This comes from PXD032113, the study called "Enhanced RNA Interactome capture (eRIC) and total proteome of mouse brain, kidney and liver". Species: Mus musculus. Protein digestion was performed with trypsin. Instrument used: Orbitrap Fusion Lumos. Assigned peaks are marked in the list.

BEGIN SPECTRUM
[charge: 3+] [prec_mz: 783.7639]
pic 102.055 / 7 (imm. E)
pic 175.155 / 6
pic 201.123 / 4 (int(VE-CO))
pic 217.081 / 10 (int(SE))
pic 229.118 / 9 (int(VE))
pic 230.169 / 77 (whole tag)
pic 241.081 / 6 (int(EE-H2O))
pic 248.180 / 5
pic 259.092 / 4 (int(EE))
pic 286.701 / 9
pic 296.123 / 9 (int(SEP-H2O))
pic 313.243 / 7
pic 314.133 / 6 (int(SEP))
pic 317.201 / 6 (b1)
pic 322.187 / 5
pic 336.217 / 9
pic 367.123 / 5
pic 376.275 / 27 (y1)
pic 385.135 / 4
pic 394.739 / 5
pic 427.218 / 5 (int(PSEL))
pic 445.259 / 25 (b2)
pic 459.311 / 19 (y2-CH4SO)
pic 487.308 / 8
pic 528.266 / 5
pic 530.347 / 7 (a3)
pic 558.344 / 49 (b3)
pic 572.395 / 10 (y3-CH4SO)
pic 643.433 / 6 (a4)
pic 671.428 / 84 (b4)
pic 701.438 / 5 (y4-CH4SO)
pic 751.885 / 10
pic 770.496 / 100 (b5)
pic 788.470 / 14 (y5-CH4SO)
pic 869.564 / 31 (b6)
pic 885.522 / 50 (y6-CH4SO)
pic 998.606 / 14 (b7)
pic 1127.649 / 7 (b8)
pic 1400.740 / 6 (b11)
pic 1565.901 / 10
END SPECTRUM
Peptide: [TMT6plex]-SQLIVVEEGSEPSELM[Oxidation]K[TMT6plex], likely / [TMT6plex]-SQLIVVEEGSEP[Oxidation]SELMK[TMT6plex], unlikely
Taxon: Mus musculus